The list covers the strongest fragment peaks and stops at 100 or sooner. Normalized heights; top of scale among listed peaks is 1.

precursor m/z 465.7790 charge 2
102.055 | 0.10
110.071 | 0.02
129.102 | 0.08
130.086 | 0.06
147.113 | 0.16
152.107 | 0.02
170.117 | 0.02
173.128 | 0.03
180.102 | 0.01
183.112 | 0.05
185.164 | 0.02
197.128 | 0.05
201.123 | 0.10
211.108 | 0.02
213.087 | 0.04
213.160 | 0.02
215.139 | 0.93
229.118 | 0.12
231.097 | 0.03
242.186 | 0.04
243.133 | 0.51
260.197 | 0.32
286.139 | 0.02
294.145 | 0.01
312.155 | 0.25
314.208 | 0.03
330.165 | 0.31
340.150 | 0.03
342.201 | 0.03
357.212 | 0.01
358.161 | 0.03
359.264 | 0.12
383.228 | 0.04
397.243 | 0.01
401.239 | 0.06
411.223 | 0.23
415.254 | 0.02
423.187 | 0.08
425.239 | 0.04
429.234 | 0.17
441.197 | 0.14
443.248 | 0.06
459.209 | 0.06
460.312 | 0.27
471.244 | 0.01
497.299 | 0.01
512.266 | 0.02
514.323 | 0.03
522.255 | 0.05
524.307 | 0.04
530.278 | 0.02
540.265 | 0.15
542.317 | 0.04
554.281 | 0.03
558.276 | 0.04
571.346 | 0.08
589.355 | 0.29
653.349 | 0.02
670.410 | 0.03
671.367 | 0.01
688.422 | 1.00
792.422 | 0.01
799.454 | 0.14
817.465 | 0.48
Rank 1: LEVETVIK
P(correct): 99%
Not ruled out: none close
Backbone bonds with an ion: 7 of 7
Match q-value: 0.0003
Precursor neutral mass: 929.543 Da
Identified fragments: y6 (688.42); a2 (215.14); b2 (243.13); y7 (817.47); y2 (260.20); VET internal (330.17); y5 (589.36); y4 (460.31); VET-H2O internal (312.16); VETV internal (429.23); y1 (147.11); y7-H2O (799.45); y3 (359.26); EV internal (229.12); TV internal (201.12); immonium E (102.06); y1-H2O (129.10); y5-H2O (571.35); EVET internal (459.21); a4 (443.25); y1-NH3 (130.09); TV-H2O internal (183.11); ET-H2O internal (213.09); y2-H2O (242.19); EVE internal (358.16); ET internal (231.10); EVE-H2O internal (340.15); a3 (314.21); b5-H2O (554.28); b3 (342.20); TV-CO internal (173.13); y6-H2O (670.41); EV-H2O internal (211.11); VI-CO internal (185.16); b6-H2O (653.35); VI internal (213.16); b4 (471.24)

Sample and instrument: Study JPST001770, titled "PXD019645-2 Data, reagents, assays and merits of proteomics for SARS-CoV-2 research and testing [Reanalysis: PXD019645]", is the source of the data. Peptides were generated by digestion with trypsin. The peptides were measured on Orbitrap Fusion Lumos.